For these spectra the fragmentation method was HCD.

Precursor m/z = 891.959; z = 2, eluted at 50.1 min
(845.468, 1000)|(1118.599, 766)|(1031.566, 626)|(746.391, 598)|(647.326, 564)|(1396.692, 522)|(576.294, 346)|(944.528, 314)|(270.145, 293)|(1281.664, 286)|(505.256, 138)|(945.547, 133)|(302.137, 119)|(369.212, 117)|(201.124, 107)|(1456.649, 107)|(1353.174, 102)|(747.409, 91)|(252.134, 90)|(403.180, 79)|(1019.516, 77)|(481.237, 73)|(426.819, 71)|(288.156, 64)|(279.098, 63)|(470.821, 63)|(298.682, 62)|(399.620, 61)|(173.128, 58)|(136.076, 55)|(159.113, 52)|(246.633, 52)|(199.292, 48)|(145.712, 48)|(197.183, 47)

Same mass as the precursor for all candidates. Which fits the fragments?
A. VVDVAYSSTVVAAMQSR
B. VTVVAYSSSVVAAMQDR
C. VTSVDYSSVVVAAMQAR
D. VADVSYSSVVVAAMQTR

(C)
Series b and y, matched ions: 0 for A, 1 for B, 11 for C and 0 for D.

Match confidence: confident
Fragment ions: 136.076 [Imm-Y], 173.128 [a2], 201.124 [b2], 270.145 [b3-H2O], 279.098 [internal DY], 288.156 [b3], 302.137 [internal SVD], 369.212 [b4-H2O], 403.180 [internal TSVD], 505.256 [y4], 576.294 [y5], 647.326 [y6], 845.468 [y8], 944.528 [y9], 1031.566 [y10], 1118.599 [y11], 1281.664 [y12], 1396.692 [y13]